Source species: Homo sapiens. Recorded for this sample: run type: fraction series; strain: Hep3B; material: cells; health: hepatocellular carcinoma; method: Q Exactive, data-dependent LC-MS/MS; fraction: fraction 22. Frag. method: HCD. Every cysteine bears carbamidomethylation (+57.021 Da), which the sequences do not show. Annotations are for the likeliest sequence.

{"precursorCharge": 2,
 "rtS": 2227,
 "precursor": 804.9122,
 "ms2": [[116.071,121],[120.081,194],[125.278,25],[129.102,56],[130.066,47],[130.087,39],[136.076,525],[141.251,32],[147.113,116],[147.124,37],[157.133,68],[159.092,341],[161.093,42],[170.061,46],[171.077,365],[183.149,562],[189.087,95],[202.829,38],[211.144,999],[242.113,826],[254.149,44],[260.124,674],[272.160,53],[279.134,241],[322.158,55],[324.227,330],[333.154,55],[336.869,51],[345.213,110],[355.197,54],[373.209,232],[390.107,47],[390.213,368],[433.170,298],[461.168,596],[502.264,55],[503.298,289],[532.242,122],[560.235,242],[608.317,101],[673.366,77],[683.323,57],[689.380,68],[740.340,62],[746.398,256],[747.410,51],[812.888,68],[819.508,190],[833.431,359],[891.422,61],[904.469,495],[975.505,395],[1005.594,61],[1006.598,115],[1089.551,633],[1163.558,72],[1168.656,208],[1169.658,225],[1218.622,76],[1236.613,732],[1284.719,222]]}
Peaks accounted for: {"147.113": "y1 +K", "390.213": "y3 +GW", "503.298": "y4 +L", "689.380": "y5 +W", "746.398": "y6 +G", "833.431": "y7 +S", "904.469": "y8 +A", "975.505": "y9 +A", "1089.551": "y10 +N", "1236.613": "y11 +F", "189.087": "b2 +TS", "260.124": "b3 +A", "373.209": "b4 +L", "129.102": "y1-18", "130.087": "y1-17", "171.077": "b2-18", "242.113": "b3-18", "355.197": "b4-18", "502.264": "b5-18", "161.093": "a2", "345.213": "a4", "254.149": "int SAL-18", "272.160": "int SAL", "333.154": "int FNA", "120.081": "immonium F", "159.092": "immonium W"}
Hits:
* TSALFNAASGWLGWK, 99%
Formula: C76H109N19O20; Bonds covered: 12 of 14; Stretches of unproven order: T1-S2, G13-W14